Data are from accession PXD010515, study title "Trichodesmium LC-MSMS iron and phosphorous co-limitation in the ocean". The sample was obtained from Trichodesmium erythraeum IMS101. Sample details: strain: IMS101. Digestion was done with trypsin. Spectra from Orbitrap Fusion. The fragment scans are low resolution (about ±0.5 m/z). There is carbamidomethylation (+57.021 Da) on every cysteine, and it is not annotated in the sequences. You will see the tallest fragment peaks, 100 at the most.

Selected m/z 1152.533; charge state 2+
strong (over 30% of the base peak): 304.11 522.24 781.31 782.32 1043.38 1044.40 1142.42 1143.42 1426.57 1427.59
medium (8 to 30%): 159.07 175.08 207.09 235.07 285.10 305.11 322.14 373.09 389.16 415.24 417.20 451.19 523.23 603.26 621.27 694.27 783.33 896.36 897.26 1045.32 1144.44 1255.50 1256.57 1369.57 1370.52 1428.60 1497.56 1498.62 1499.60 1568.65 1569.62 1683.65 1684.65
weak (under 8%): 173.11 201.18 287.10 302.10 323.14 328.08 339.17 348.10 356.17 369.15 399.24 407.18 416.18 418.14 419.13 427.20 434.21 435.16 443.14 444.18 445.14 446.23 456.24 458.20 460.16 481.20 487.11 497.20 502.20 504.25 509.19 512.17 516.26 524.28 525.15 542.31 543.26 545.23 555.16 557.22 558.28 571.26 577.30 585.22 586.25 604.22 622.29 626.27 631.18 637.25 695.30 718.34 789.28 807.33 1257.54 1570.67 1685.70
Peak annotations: {"175.08": "y1+ +R", "304.11": "y2+ +E", "451.19": "y3+ +F", "522.24": "y4+ +A", "637.25": "y5+ +D", "694.27": "y6+ +G", "781.31": "y7+ +S", "896.36": "y8+ +D", "1043.38": "y9+ +F", "1142.42": "y10+ +V", "1255.50": "y11+ +L", "1369.57": "y12+ +N", "1426.57": "y13+ +G", "1497.56": "y14+ +A", "1568.65": "y15+ +A", "1683.65": "y16+ +D", "235.07": "b2+ +SF", "322.14": "b3+ +S", "435.16": "b4+ +L", "621.27": "b5+ +W", "807.33": "b7+ +DA", "287.10": "y2-NH3+", "434.21": "y3-NH3+", "504.25": "y4-H2O+", "417.20": "b4-H2O+", "603.26": "b5-H2O+", "718.34": "b6-H2O+", "789.28": "b7-H2O+", "207.09": "a2+", "407.18": "a4+", "159.07": "imm W", "523.23": "y4+ isotope", "695.30": "y6+ isotope", "782.32": "y7+ isotope", "897.26": "y8+ isotope", "1044.40": "y9+ isotope", "1256.57": "y11+ isotope", "1370.52": "y12+ isotope", "1427.59": "y13+ isotope", "1498.62": "y14+ isotope", "1569.62": "y15+ isotope"}
Sequence: SFSLWDAAGNLVFDSGDAFER (firm, 99%)
Calculated mass: 2303.0495 Da
Intensity explained: 67%
Cleavages seen: 19 of 20
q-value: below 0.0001